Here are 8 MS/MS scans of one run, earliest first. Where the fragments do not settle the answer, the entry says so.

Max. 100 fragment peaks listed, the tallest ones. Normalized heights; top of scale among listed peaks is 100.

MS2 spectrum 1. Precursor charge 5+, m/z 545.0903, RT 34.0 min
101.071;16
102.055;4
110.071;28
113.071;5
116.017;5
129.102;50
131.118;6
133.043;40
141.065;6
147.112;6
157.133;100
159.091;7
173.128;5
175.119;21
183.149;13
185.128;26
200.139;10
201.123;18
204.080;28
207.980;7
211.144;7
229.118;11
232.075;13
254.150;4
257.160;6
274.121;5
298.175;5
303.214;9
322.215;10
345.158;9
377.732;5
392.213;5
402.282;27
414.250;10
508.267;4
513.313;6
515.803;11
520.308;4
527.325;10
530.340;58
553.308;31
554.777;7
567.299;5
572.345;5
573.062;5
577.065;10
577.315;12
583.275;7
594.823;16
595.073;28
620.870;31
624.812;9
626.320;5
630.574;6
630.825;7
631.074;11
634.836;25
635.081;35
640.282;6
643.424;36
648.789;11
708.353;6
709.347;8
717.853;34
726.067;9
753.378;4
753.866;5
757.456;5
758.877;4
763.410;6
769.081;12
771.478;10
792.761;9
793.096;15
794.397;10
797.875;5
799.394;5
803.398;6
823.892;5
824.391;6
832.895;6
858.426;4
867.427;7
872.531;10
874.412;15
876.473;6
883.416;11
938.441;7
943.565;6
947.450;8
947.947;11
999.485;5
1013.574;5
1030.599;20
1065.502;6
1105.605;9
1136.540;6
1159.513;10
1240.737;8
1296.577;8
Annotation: 175.12 y1 +R, 303.21 y2 +K, 402.28 y3 +V, 530.34 y4 +Q, 643.42 y5 +I, 322.22 y5++, 771.48 y6 +Q, 872.53 y7 +T, 943.57 y8 +A, 1030.60 y9 +S, 515.80 y9++, 572.35 y10++ +L, 1240.74 y11 +P, 620.87 y11++, 414.25 y11+++, 726.07 y19+++, 769.08 y20+++ +E, 792.76 y21+++ +A, 185.13 b2 +AL, 345.16 b3 +C(cam), 513.31 y4-NH3, 257.16 y4-NH3++, 377.73 y6-NH3++, 1013.57 y9-NH3, 157.13 a2, 298.18 PLS internal, 101.07 imm. Q, 102.06 imm. E, 110.07 imm. H, 133.04 imm. C(cam), 793.10 y21+++ iso1
What it could be:
1) ALC(cam)AEADRLQQSHPLSATQIQVKR isolated at M+1 (confidence 95%)

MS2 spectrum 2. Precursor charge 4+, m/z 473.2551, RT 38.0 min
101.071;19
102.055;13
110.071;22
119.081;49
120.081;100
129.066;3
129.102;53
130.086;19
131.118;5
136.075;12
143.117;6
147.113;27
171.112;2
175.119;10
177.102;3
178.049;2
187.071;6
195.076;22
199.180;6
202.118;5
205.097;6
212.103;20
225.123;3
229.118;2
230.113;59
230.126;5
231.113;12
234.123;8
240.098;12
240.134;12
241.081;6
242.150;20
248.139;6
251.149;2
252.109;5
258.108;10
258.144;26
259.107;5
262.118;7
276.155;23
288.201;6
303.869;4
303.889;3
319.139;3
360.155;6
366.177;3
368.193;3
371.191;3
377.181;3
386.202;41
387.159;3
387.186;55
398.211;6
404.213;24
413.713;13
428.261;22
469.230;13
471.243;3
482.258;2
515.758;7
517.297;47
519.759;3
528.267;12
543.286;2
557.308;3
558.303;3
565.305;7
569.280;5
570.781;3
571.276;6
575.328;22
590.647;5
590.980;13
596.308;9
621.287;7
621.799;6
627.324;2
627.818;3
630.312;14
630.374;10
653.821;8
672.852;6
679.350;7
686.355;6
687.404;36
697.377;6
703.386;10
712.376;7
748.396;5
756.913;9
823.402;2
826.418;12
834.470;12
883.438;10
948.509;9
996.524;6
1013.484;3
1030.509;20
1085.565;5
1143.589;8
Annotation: 147.11 y1 +K, 276.16 y2 +E, 404.21 y3 +Q, 517.30 y4 +I, 630.37 y5 +L, 687.40 y6 +G, 834.47 y7 +F, 948.51 y8 +N, 1085.57 y9 +H, 543.29 y9++, 756.91 y13++, 230.11 b2 +TQ, 377.18 b3 +F, 471.24 b8++, 528.27 b9++ +N, 630.31 b11++ +FG, 129.10 y1-H2O, 130.09 y1-NH3, 258.14 y2-H2O, 386.20 y3-H2O, 387.19 y3-NH3, 748.40 y13-NH3++, 212.10 b2-H2O, 360.16 b3-NH3, 519.76 b9-NH3++, 621.80 b11-NH3++, 202.12 a2, 143.12 GL-CO internal, 171.11 GL internal, 177.10 FG-CO internal, 187.07 GE internal, 205.10 FG internal, 234.12 NF-CO internal, 240.10 QE-H2O internal, 242.15 IQ internal, 251.15 IH internal, 252.11 HN internal, 258.11 QE internal, 262.12 NF internal, 319.14 NFG internal, 371.19 IQE internal, 101.07 imm. Q, 102.06 imm. E, 110.07 imm. H, 120.08 imm. F
What it could be:
1) TQFGEKIHNFGLIQEK isolated at M+1 (confidence 99%)

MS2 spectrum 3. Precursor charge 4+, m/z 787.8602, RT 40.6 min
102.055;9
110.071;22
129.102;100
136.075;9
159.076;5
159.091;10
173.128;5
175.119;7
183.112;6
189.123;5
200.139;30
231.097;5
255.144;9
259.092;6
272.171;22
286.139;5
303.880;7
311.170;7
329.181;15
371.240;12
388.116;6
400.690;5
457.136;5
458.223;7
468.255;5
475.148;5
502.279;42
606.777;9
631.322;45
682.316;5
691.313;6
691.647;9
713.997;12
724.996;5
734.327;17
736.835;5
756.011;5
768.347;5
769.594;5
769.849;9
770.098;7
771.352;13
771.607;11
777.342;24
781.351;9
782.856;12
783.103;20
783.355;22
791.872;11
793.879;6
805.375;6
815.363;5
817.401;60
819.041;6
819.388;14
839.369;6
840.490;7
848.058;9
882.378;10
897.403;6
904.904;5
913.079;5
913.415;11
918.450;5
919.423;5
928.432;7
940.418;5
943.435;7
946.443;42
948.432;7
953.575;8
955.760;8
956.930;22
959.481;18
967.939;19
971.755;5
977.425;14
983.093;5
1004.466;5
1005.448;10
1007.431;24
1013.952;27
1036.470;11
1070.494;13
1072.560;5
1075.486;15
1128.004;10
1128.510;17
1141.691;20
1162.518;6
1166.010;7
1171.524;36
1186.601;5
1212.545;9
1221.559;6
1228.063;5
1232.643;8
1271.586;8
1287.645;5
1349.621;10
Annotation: 175.12 y1 +R, 272.17 y2 +P, 371.24 y3 +V, 502.28 y4 +M, 631.32 y5 +E, 817.40 y6 +W, 946.44 y7 +E, 1075.49 y8 +E, 1212.55 y9 +H, 606.78 y9++, 791.87 y12++ +RVD, 913.42 y14++ +QD, 956.93 y15++ +S, 1013.95 y16++ +N, 1070.49 y17++ +L, 714.00 y17+++, 1128.00 y18++ +D, 1171.52 y19++ +S, 781.35 y19+++, 1228.06 y20++ +L, 819.04 y20+++, 1271.59 y21++ +S, 848.06 y21+++, 983.09 y24+++ +EEM(ox), 769.59 y25++++ +K, 200.14 b2 +AK, 329.18 b3 +E, 458.22 b4 +E, 805.38 b7 +M(ox)SL, 1007.43 b9 +SD, 967.94 b17++, 1036.47 b18++ +H, 691.31 b18+++, 734.33 b19+++ +E, 777.34 b20+++ +E, 839.37 b21+++ +W, 882.38 b22+++ +E, 255.14 y2-NH3, 400.69 y6-NH3++, 928.43 y7-H2O, 783.36 y12-NH3++, 904.90 y14-NH3++, 1005.45 y16-NH3++, 1162.52 y19-H2O++, 183.11 b2-NH3, 311.17 b3-H2O, 943.44 b9-CH4SO, 771.35 p-CH4SO++++, 783.10 p-NH3++++, 231.10 EE-CO internal, 259.09 EE internal, 102.06 imm. E, 110.07 imm. H, 159.09 imm. W, 691.65 b18+++ iso1, 769.85 y25++++ iso1, 770.10 y25++++ iso2, 771.61 p-CH4SO++++ iso1, 1128.51 y18++ iso1
What it could be:
1) AKEEM(ox)SLSDLNSQDRVDHEEWEMVPR isolated at M+2 (confidence 99%)

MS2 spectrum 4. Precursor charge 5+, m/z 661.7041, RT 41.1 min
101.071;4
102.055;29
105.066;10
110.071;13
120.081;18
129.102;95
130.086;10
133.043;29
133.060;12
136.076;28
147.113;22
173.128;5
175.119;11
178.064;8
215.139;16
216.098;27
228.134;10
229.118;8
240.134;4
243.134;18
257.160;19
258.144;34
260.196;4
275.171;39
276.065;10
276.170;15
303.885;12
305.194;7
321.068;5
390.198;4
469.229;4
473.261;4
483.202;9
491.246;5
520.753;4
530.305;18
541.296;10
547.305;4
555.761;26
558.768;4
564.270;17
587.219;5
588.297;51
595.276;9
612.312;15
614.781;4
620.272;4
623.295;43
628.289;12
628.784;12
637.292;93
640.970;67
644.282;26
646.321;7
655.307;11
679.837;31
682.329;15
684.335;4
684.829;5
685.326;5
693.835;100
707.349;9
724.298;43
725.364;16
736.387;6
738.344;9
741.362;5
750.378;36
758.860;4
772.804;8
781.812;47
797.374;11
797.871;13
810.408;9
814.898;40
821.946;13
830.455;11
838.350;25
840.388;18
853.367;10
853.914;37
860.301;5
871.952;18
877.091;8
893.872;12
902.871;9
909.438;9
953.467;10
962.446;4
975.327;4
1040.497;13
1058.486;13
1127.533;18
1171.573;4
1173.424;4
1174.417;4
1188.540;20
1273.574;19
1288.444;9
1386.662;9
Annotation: 147.11 y1 +K, 275.17 y2 +Q, 390.20 y3 +D, 491.25 y4 +T, 588.30 y5 +P, 840.39 y7 +DH, 953.47 y8 +L, 1040.50 y9 +S, 520.75 y9++, 1127.53 y10 +S, 564.27 y10++, 644.28 y11++ +C(cam), 724.30 y12++ +C(cam), 483.20 y12+++, 781.81 y13++ +D, 838.35 y14++ +L, 902.87 y15++ +E, 216.10 b2 +SQ, 810.41 b7, 555.76 b10++ +NEG, 1273.57 b11 +Y, 637.29 b11++, 1386.66 b12 +I, 693.84 b12++, 750.38 b13++ +L, 814.90 b14++ +E, 129.10 y1-H2O, 130.09 y1-NH3, 257.16 y2-H2O, 258.14 y2-NH3, 707.35 y6-H2O, 772.80 y13-H2O++, 893.87 y15-H2O++, 628.29 b11-H2O++, 628.78 b11-NH3++, 684.83 b12-H2O++, 685.33 b12-NH3++, 215.14 LE-CO internal, 229.12 DL internal, 243.13 LE internal, 276.07 DC(cam) internal, 321.07 C(cam)C(cam) internal, 101.07 imm. Q, 102.06 imm. E, 110.07 imm. H, 133.04 imm. C(cam), 136.08 imm. Y
What it could be:
1) SQKTDLHNEGYILELDC(cam)C(cam)SSLDHPTDQK isolated at M+1 (confidence 99%)

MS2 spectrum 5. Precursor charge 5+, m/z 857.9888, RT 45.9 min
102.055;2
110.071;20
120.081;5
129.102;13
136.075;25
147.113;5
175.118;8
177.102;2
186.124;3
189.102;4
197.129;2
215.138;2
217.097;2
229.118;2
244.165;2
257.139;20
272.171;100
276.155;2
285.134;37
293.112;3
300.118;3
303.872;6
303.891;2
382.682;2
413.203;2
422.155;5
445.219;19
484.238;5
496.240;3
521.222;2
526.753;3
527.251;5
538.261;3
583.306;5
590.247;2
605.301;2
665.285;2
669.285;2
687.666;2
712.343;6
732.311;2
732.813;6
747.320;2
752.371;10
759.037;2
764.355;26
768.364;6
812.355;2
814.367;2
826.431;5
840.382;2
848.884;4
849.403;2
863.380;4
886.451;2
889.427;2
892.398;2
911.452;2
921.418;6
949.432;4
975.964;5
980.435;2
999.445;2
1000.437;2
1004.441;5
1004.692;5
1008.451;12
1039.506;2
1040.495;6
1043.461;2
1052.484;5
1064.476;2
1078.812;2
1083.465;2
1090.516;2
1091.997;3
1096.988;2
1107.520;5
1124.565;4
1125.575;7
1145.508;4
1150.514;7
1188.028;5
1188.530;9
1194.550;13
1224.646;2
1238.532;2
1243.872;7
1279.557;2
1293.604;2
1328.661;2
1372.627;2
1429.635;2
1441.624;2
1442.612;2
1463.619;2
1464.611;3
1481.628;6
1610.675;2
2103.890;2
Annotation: 175.12 y1 +R, 272.17 y2 +P, 665.29 y5 +YDD, 812.36 y6 +F, 1429.64 y11, 1188.03 y20++, 892.40 y23+++ +DGK, 285.13 b2 +HF, 752.37 b7, 889.43 b8 +H, 445.22 b8++, 1052.48 b9 +Y, 526.75 b9++, 863.38 b16++, 257.14 a2, 186.12 GK internal, 300.12 PDS internal, 605.30 PEAGIH internal, 102.06 imm. E, 110.07 imm. H, 120.08 imm. F, 136.08 imm. Y, 527.25 b9++ iso1, 1188.53 y20++ iso1
What it could be:
1) HFPEAGIHYPDSTTGDGKPLATDYNGNC(cam)SLEKFYDDPR isolated at M+1 (confidence 50%)
2) HFPEAGIHYPDSTTGDGKPLATDYN(deam)GNC(cam)SLEKFYDDPR (confidence 30%)
3) HFPEAGIHYPDSTTGDGKPLATDYNGN(deam)C(cam)SLEKFYDDPR (confidence 5%)

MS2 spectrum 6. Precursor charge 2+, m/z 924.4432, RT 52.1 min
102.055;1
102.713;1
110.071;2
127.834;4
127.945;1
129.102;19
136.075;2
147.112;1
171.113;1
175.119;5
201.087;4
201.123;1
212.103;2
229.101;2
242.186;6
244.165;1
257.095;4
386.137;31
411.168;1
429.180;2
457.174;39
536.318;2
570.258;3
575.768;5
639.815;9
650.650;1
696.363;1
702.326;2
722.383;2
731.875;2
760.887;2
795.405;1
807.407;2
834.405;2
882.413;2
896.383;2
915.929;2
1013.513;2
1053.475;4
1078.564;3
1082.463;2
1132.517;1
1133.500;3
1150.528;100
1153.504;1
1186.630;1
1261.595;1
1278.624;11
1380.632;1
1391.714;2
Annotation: 175.12 y1 +R, 536.32 y4 +YVV, 722.38 y6 +GE, 882.41 y7 +C(cam), 1053.48 y9 +GN, 1150.53 y10 +P, 575.77 y10++, 1278.62 y11 +K, 639.82 y11++, 1391.71 y12 +L, 696.36 y12++, 731.88 y13++ +A, 257.10 b2 +C(pyrocam)L, 386.14 b3 +E, 457.17 b4 +A, 570.26 b5 +L, 795.41 b7 +KP, 1132.52 y10-H2O, 1133.50 y10-NH3, 1261.60 y11-NH3, 229.10 a2, 429.18 a4, 915.93 p-NH3++, 201.09 EA internal, 242.19 LK internal, 102.06 imm. E, 136.08 imm. Y
What it could be:
1) C(pyrocam)LEALKPGNC(cam)GEYVVR (confidence 75%)

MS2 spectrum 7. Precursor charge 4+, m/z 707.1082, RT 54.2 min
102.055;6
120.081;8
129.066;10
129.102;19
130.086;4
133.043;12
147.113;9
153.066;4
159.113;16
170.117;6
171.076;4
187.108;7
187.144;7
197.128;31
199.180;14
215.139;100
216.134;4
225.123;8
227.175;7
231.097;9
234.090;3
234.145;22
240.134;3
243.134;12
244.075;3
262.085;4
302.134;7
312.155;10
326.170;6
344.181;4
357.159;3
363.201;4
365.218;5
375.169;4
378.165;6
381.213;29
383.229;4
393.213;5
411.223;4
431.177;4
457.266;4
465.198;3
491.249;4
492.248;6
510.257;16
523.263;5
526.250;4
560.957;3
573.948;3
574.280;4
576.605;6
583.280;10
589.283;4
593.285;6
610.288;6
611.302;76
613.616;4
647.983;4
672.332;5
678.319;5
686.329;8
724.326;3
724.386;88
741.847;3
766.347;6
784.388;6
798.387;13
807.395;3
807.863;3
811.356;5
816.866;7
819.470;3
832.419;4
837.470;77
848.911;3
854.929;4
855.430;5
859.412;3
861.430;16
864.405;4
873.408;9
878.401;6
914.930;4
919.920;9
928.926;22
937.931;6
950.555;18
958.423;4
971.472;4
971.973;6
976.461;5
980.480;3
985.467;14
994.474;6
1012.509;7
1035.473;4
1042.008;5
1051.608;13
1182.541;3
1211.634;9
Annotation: 147.11 y1 +K, 234.15 y2 +S, 381.21 y3 +F, 510.26 y4 +E, 611.30 y5 +T, 724.39 y6 +I, 837.47 y7 +L, 950.56 y8 +L, 1051.61 y9 +T, 1211.63 y10 +C(cam), 1012.51 y17++, 832.42 y21+++, 861.43 y22+++ +S, 243.13 b2 +EI, 807.40 b14++, 937.93 b16++ +C(cam)T, 994.47 b17++ +L, 129.10 y1-H2O, 130.09 y1-NH3, 216.13 y2-H2O, 363.20 y3-H2O, 492.25 y4-H2O, 225.12 b2-H2O, 312.16 b3-H2O, 411.22 b4-H2O, 526.25 b5-H2O, 1035.47 b9-H2O, 1182.54 b10-H2O, 741.85 b13-H2O++, 798.39 b14-H2O++, 878.40 b15-H2O++, 928.93 b16-H2O++, 985.47 b17-H2O++, 1042.01 b18-H2O++, 102.06 a1, 215.14 a2, 159.11 SV-CO internal, 187.11 SV internal, 199.18 LL-CO internal, 227.18 LL internal, 231.10 TE internal, 234.09 C(cam)T-CO internal, 244.08 C(cam)T-H2O internal, 262.09 C(cam)T internal, 302.13 SVD internal, 326.17 ITE-H2O internal, 344.18 ITE internal, 357.16 IC(cam)T-H2O internal, 375.17 IC(cam)T internal, 378.17 TEF internal, 431.18 SVDE internal, 457.27 LITE internal, 465.20 TEFS internal, 491.25 ITEF internal, 120.08 imm. F, 133.04 imm. C(cam)
What it could be:
1) EISVDEKHDFKDGIC(cam)TLLITEFSK isolated at M+1 (confidence 99%)

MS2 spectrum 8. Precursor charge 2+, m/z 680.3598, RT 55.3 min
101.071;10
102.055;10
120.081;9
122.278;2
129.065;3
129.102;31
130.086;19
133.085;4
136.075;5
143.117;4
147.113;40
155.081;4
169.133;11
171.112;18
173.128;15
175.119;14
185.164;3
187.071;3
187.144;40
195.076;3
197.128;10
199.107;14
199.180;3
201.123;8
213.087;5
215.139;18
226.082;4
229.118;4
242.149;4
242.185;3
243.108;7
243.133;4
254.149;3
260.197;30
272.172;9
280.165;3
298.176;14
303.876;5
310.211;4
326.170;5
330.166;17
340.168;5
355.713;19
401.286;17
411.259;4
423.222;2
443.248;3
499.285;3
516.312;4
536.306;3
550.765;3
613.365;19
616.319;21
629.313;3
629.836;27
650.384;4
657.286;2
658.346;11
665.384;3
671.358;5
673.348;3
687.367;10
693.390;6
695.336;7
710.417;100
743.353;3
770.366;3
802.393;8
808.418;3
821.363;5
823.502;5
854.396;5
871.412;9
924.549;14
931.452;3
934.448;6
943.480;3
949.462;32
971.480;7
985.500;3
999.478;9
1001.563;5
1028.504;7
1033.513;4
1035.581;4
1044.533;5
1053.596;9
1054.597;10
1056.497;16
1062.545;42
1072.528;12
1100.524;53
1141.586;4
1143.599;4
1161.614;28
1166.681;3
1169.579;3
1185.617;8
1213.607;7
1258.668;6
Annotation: 147.11 y1 +K, 260.20 y2 +I, 665.38 y5 +IYE, 802.39 y6 +D(na), 949.46 y7 +F, 1062.55 y8 +L, 1161.61 y9 +V, 1258.67 y10 +P, 629.84 y10++, 199.11 b2 +TP, 298.18 b3 +V, 411.26 b4 +L, 695.34 b6 +FD(na), 808.42 b7 +I, 971.48 b8 +Y, 1100.52 b9 +E, 1213.61 b10 +I, 129.10 y1-H2O, 130.09 y1-NH3, 242.19 y2-H2O, 931.45 y7-H2O, 1044.53 y8-H2O, 1143.60 y9-H2O, 280.17 b3-H2O, 171.11 a2, 1072.53 a9, 1185.62 a10, 671.36 p-H2O++, 310.21 PVL internal, 102.06 imm. E, 120.08 imm. F, 136.08 imm. Y
What it could be:
1) TPVLFDIYEIK with a sodium ion in place of a proton (+21.982 Da); the site is not settled (confidence 90%)

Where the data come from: The sample was obtained from Homo sapiens. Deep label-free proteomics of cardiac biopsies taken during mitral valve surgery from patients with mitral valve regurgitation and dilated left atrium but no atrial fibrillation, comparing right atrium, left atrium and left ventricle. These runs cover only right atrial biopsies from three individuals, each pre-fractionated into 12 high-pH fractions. The sample: material: right atrium biopsy; clinical group: mitral valve regurgitation; fraction: 1. Proteolysis: trypsin. Tandem mass spectra were obtained on Q Exactive by means of HCD fragmentation.